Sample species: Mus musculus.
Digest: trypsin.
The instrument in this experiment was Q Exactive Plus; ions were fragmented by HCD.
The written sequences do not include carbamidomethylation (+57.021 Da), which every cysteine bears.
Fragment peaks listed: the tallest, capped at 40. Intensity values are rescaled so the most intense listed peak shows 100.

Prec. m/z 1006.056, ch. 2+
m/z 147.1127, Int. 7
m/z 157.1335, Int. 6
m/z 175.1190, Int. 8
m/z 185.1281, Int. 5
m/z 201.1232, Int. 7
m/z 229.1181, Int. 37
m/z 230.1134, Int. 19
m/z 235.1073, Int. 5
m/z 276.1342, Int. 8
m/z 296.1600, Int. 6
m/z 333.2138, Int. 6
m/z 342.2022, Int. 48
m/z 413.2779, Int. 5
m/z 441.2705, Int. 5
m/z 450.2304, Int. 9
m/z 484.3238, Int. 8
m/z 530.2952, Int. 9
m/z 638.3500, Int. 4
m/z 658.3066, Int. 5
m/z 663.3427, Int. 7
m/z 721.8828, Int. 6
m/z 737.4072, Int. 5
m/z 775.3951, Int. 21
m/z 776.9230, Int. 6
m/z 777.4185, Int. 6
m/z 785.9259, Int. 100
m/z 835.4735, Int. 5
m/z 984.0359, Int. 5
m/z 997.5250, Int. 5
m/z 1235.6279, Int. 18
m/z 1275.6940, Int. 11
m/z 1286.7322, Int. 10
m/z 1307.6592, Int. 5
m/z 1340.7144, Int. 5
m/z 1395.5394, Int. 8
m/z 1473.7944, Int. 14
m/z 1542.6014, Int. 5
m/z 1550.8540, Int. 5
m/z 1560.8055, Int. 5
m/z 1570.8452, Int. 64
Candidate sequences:
#1 VELVPPTPAEIPTAIQSVK with a sodium ion in place of a proton (+21.982 Da); the site is not settled (40%)
Precursor neutral mass: 2010.097 Da
Annotation: {"y(15)++": 785.93, "y(15)": 1570.85, "b(3)": 342.20, "b(2)": 229.12, "y(14)": 1473.79, "y(12)": 1275.69, "a(2)": 201.12, "y(1)": 147.11, "y(15)-NH3++": 777.42, "y(3)": 333.21, "int(PPT)": 296.16, "int(AI-CO)": 157.13, "y(15)-H2O++": 776.92, "int(AI)": 185.13, "a(4)": 413.28, "b(15)": 1550.85, "b(4)": 441.27, "y(14)++": 737.41, "y(12)++": 638.35}